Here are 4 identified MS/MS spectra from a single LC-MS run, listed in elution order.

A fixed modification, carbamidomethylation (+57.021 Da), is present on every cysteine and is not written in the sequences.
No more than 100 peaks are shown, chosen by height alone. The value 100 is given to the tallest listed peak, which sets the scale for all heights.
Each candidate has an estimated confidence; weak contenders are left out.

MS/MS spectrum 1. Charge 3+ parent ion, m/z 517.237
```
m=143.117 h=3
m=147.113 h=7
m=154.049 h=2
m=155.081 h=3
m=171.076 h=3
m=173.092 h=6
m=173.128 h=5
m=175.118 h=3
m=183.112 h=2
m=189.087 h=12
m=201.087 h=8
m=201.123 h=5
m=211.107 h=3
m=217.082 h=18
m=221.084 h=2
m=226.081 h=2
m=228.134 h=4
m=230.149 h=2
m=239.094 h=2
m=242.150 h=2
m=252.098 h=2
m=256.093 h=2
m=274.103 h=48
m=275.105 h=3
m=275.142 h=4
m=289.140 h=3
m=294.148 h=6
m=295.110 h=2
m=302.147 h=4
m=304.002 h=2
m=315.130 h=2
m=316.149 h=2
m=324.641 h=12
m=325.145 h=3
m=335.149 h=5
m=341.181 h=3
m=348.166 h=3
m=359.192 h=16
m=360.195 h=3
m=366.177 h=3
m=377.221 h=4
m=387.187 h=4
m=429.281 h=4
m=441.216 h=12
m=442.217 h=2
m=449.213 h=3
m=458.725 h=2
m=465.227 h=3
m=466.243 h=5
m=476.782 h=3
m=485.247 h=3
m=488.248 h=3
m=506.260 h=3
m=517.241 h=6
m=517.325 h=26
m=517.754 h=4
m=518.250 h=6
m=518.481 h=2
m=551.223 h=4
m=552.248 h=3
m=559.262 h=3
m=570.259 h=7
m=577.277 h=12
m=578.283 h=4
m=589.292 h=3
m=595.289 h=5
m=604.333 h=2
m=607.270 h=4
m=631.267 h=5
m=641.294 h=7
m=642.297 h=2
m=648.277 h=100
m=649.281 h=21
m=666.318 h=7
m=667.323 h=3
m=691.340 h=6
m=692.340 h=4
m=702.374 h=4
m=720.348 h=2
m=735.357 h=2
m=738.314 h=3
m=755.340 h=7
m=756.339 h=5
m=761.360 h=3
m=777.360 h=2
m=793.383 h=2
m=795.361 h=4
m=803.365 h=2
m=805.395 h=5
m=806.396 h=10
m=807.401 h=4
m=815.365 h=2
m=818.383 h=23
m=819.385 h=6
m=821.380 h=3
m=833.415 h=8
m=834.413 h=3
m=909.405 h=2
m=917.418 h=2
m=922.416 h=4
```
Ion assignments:
| m/z | ion |
|---|---|
| 147.113 | y1 |
| 294.148 | y2 |
| 441.216 | y3 |
| 570.259 | y4 |
| 641.294 | y5 |
| 755.340 | y6 |
| 366.177 | b3 |
| 595.289 | b5 |
| 666.318 | b6 |
| 795.361 | b7 |
| 909.405 | b8 |
| 230.149 | y2-CH4SO |
| 377.221 | y3-CH4SO |
| 506.260 | y4-CH4SO |
| 552.248 | y4-H2O |
| 691.340 | y6-CH4SO |
| 738.314 | y6-NH3 |
| 211.107 | b2-H2O |
| 348.166 | b3-H2O |
| 449.213 | b4-H2O |
| 577.277 | b5-H2O |
| 289.140 | b5-H2O^2+ |
| 777.360 | b7-H2O |
| 201.123 | a2 |
| 442.217 | y3 isotope |
| 578.283 | b5-H2O isotope |
| 642.297 | y5 isotope |
| 667.323 | b6 isotope |
| 692.340 | y6-CH4SO isotope |
| 756.339 | y6 isotope |
Rank 1: EVHTQAENAEFM[Oxidation]K (prob. 0.99)
Share of listed intensity explained: 22%
Bond coverage: 9 of 12
Apparently also in the isolation window: SEGLPSECR/2 at m/z 517.73, with y1 175.118, b2 217.082, b3 274.103, y2 335.149, b4 387.187, y4 551.223, y5 648.277, y6 761.360, y7 818.383

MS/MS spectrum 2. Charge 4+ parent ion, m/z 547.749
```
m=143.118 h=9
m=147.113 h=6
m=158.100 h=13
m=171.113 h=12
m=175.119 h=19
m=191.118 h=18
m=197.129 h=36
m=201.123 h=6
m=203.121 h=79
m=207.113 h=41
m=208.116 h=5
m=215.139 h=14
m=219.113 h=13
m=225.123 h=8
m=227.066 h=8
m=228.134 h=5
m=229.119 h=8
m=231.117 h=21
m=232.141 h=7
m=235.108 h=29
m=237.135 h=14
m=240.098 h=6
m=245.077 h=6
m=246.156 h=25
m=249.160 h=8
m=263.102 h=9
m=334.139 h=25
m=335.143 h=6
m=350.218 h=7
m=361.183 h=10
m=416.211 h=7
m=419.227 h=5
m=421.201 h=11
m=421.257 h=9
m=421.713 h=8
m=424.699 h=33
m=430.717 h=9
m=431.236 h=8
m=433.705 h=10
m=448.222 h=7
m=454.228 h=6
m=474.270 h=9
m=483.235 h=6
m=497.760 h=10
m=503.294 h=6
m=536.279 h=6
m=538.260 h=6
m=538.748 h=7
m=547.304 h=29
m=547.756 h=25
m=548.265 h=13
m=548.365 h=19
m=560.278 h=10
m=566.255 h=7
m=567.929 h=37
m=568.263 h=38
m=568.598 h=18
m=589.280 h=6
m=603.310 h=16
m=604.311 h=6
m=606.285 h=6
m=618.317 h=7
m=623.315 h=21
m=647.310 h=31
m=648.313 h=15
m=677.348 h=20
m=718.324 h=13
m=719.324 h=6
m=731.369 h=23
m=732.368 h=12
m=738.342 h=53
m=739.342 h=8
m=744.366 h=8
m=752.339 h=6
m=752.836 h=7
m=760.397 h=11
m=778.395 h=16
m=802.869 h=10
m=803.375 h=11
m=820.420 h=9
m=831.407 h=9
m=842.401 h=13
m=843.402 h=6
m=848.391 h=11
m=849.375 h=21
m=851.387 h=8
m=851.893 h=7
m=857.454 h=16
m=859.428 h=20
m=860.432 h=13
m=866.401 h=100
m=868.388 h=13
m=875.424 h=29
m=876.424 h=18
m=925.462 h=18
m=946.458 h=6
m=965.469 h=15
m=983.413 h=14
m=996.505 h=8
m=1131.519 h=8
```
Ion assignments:
| m/z | ion |
|---|---|
| 147.113 | y1 |
| 503.294 | y4 |
| 618.317 | y5 |
| 1131.519 | y9 |
| 566.255 | y9^2+ |
| 752.339 | y12^2+ |
| 802.869 | y13^2+ |
| 851.387 | y14^2+ |
| 567.929 | y14^3+ |
| 201.123 | y2-NH3 |
| 225.123 | b2-H2O |
| 215.139 | a2 |
| 568.263 | y14^3+ isotope |
| 568.598 | y14^3+ 2nd isotope |
| 752.836 | y12^2+ isotope |
| 803.375 | y13^2+ isotope |
| 851.893 | y14^2+ isotope |
Rank 1: EIEDPTDEKPDDWDERAK (prob. 0.90)
Share of listed intensity explained: 14%
Bond coverage: 7 of 17
Apparently also in the isolation window: FADLSEAANR/2 at m/z 547.27, with y1 175.119, b2 219.113, b3 334.139, y4 431.236, y5 560.278, y6 647.310, y7 760.397, y8 875.424, y9 946.458

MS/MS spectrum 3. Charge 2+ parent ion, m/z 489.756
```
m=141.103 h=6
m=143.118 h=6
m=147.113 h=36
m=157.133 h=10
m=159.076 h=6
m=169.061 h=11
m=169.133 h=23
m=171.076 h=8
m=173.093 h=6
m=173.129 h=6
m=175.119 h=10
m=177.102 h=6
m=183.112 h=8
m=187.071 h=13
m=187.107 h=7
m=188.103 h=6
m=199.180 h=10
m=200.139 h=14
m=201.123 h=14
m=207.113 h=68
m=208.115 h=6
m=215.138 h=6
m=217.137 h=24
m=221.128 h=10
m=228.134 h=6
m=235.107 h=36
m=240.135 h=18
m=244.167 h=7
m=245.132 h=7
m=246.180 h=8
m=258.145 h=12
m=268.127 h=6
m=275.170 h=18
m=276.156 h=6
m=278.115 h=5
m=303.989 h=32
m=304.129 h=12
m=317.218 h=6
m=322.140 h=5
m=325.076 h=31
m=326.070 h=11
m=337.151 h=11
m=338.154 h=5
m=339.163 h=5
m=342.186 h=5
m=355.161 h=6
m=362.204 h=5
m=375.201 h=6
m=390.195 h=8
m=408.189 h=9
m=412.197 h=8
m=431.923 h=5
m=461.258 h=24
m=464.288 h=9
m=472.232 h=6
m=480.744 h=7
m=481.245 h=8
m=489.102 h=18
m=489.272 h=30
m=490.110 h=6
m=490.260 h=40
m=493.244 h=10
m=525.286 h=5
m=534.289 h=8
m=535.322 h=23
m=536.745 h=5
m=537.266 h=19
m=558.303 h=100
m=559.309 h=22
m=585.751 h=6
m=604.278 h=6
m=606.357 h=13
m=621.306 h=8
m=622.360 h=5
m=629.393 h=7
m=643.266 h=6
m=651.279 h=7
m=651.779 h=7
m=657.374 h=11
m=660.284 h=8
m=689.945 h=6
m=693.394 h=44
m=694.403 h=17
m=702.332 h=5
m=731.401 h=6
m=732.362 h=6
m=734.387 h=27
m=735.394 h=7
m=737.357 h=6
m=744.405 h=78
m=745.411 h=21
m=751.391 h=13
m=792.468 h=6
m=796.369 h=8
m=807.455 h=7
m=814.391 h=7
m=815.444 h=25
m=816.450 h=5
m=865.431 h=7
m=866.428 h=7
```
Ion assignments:
| m/z | ion |
|---|---|
| 147.113 | y1 |
| 275.170 | y3 |
| 461.258 | y4 |
| 558.303 | y5 |
| 657.374 | y6 |
| 744.405 | y7 |
| 815.444 | y8 |
| 235.107 | b2 |
| 322.140 | b3 |
| 200.139 | y2-H2O |
| 201.123 | y2-NH3 |
| 258.145 | y3-NH3 |
| 304.129 | b3-H2O |
| 814.391 | b8-H2O |
| 207.113 | a2 |
| 480.744 | precursor-H2O^2+ |
| 481.245 | precursor-NH3^2+ |
| 412.197 | internal PWGA |
| 208.115 | a2 isotope |
| 559.309 | y5 isotope |
| 745.411 | y7 isotope |
| 816.450 | y8 isotope |
Rank 1: YASVPWGAK (prob. 0.99)
Share of listed intensity explained: 40%
Bond coverage: 7 of 8

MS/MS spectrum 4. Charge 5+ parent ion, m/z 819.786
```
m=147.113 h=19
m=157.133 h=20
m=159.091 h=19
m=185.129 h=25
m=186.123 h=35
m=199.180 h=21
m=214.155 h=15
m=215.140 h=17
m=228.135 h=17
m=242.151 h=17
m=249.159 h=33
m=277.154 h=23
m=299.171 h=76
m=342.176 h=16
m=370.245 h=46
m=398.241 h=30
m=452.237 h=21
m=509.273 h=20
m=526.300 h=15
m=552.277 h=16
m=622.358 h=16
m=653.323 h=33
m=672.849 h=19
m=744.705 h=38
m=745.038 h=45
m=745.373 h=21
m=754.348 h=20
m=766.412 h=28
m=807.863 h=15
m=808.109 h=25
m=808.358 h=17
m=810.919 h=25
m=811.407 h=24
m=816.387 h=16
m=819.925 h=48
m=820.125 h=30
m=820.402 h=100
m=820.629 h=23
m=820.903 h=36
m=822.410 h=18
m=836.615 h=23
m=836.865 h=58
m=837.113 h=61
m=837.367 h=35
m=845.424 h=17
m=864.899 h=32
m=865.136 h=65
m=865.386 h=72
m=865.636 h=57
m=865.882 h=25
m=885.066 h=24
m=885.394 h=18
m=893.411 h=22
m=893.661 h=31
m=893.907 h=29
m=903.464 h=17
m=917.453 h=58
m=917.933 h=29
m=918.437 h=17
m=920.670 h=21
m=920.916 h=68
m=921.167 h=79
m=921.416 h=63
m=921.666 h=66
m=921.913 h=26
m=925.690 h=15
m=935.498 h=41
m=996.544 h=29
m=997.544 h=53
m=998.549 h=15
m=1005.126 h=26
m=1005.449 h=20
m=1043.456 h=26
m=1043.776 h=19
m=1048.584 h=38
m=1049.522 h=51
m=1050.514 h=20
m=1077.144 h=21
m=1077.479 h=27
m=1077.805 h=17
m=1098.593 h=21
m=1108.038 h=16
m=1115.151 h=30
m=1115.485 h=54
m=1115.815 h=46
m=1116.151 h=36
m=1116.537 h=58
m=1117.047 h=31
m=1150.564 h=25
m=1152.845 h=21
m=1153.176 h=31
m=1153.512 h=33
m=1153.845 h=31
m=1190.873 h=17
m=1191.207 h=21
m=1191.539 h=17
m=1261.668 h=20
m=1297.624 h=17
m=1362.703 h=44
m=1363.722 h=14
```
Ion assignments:
| m/z | ion |
|---|---|
| 147.113 | y1 |
| 552.277 | y6 |
| 653.323 | y7 |
| 766.412 | y8 |
| 903.464 | y9 |
| 452.237 | y9^2+ |
| 1115.151 | y31^3+ |
| 1152.845 | y32^3+ |
| 185.129 | b2 |
| 299.171 | b3 |
| 398.241 | b4 |
| 526.300 | b5 |
| 509.273 | b5-NH3 |
| 622.358 | b6-NH3 |
| 157.133 | a2 |
| 370.245 | a4 |
| 816.387 | precursor-NH3^5+ |
| 1115.485 | y31^3+ isotope |
| 1115.815 | y31^3+ 2nd isotope |
| 1116.151 | y31^3+ 3rd isotope |
| 1153.176 | y32^3+ isotope |
| 1153.512 | y32^3+ 2nd isotope |
| 1153.845 | y32^3+ 3rd isotope |
Rank 1: LANVQLLDTDGGFVHSDGAISCHDM[Oxidation]FDFLHLTGGGYAK (prob. 0.90)
Share of listed intensity explained: 22%
Bond coverage: 11 of 37

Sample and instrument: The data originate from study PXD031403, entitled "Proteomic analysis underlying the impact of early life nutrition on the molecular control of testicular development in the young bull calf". organism=Bos taurus. Sample details: material: testes parenchyma. Proteins were digested with trypsin. Instrument = Q Exactive; fragmentation = HCD.